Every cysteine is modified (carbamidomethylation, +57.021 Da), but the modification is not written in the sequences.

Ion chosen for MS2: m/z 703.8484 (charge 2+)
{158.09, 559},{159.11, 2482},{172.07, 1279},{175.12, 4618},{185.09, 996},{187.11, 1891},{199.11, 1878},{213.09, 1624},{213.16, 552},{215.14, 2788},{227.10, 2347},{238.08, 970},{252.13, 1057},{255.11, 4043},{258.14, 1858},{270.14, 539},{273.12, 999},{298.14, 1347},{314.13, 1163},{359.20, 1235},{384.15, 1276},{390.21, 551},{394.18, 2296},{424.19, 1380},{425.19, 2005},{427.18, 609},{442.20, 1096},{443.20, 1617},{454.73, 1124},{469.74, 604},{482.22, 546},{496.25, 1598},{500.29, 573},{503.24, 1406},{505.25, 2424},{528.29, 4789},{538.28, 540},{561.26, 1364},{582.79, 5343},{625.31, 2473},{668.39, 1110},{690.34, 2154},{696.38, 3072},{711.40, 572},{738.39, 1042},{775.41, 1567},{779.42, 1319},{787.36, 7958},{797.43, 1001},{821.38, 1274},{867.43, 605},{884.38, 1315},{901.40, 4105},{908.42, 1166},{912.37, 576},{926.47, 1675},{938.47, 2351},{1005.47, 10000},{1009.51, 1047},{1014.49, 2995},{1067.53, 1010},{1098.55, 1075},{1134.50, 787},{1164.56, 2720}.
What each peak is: {"175.12": "y1", "359.20": "y3", "625.31": "y5", "738.39": "y6", "867.43": "y7", "938.47": "y8", "469.74": "y8^2", "1067.53": "y9", "1164.56": "y10", "582.79": "y10^2", "158.09": "y1-NH3", "215.14": "a2", "298.14": "int. PEA", "314.13": "int. ESP", "427.18": "int. PEAE"}
Top hit: ELPEAEIHESPR
Confidence: confident, 99%
Elemental formula: C60H95N17O22; Monoisotopic mass: 1405.6838 Da; Precursor mass error: -1.1 ppm; Bond coverage: 8 of 11; Protein's organism: Ruegeria pomeroyi; Order not fixed by the main ion series: E1-L2, H8-E9, S10-P11

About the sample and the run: Organisms in this study: Alteromonas macleodii and Ruegeria pomeroyi DSS-3. Sample conditions: strain: DSS-3; material: cells; medium: acetate. Enzymatic digestion was performed using trypsin. Acquisition instrument: Orbitrap Fusion.